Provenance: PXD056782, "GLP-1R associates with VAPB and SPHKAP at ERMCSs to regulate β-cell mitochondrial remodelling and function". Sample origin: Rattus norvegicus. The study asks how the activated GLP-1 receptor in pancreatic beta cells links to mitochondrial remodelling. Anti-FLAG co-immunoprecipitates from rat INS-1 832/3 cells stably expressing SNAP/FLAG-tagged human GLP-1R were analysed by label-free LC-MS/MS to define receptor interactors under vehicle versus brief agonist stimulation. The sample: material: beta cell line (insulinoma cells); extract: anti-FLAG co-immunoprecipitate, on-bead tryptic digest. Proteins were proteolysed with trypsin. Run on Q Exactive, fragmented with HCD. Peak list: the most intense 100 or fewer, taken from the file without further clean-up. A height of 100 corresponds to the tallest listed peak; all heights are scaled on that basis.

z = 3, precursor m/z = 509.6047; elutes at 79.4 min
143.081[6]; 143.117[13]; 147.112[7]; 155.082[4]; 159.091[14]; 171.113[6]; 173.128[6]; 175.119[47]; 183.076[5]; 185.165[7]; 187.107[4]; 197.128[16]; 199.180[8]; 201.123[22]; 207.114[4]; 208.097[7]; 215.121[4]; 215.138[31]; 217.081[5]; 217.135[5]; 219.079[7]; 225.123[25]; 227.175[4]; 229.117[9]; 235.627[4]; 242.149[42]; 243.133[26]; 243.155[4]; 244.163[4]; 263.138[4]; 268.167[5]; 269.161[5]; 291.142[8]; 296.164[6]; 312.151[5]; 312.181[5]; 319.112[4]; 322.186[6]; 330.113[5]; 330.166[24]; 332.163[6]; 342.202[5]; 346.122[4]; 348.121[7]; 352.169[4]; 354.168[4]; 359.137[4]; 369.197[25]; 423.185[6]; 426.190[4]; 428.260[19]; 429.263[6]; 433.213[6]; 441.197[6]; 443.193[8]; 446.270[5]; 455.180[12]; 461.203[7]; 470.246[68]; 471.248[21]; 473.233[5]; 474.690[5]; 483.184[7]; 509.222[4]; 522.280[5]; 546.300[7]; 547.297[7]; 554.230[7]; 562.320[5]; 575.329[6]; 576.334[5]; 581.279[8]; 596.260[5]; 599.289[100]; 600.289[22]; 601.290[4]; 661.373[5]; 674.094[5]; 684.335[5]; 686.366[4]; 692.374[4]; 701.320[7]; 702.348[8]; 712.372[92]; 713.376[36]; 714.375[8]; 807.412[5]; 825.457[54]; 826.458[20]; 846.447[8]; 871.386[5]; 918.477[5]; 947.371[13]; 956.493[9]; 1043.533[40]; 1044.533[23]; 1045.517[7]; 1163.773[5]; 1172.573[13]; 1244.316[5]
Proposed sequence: LQLESMLLETGHR
Confidence: 0.99
Also possible: none close
Elemental formula: C65H111N19O21S; Intensity explained: 67%; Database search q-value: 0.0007; Residues whose order the peaks leave open: L1-Q2
Fragment annotation:
175.119 → y1
312.181 → y2
369.197 → y3
470.246 → y4
235.627 → y4 2+
599.289 → y5
712.372 → y6
825.457 → y7
956.493 → y8
1043.533 → y9
1172.573 → y10
242.149 → b2
702.348 → b6
352.169 → y3-NH3
581.279 → y5-H2O
291.142 → y5-H2O 2+
225.123 → b2-NH3
684.335 → b6-H2O
199.180 → internal LL-CO
215.138 → internal LE-CO
217.081 → internal ES
219.079 → internal SM
227.175 → internal LL
243.133 → internal LE
330.113 → internal ESM-H2O
330.166 → internal LES
332.163 → internal SML
348.121 → internal ESM
461.203 → internal LESM
243.155 → b2 iso1
471.248 → y4 iso1
600.289 → y5 iso1
601.290 → y5 iso2
713.376 → y6 iso1
714.375 → y6 iso2
826.458 → y7 iso1
1044.533 → y9 iso1